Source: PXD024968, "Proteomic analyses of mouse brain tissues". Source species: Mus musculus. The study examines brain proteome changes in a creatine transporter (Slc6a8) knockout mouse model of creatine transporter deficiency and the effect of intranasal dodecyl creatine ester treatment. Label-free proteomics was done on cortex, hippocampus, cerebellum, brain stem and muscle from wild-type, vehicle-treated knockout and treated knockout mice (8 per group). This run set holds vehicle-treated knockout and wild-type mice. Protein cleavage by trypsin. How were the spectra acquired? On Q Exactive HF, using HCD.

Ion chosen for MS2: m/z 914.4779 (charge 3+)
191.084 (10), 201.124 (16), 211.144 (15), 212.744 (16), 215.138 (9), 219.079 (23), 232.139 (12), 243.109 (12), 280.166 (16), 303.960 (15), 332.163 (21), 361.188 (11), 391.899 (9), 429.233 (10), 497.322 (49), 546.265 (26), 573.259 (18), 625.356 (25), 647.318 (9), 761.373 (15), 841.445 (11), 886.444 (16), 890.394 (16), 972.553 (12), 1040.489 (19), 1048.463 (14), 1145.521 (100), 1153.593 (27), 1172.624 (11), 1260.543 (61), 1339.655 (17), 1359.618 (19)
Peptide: SMIVSLDILPLSLVDPSAESQGQEGR - good
Modifications: none; Molecular formula: C117H197N31O42S; Mass error: +6.0 ppm; Bond coverage: 11 of 25; Measured neutral mass: 2740.412 Da
Marked peaks: y(2) 232.139, y(3) 361.188, y(5) 546.265, y(8) 890.394, y(10) 1048.463, y(11) 1145.521, y(11)^2+ 573.259, y(12) 1260.543, y(13) 1359.618, b(2) 219.079, b(3) 332.163, b(9) 972.553, b(8)-H2O 841.445, a(2) 191.084, int(SL) 201.124, int(LP) 211.144, int(SLDI) 429.233, int(PLSLVD) 625.356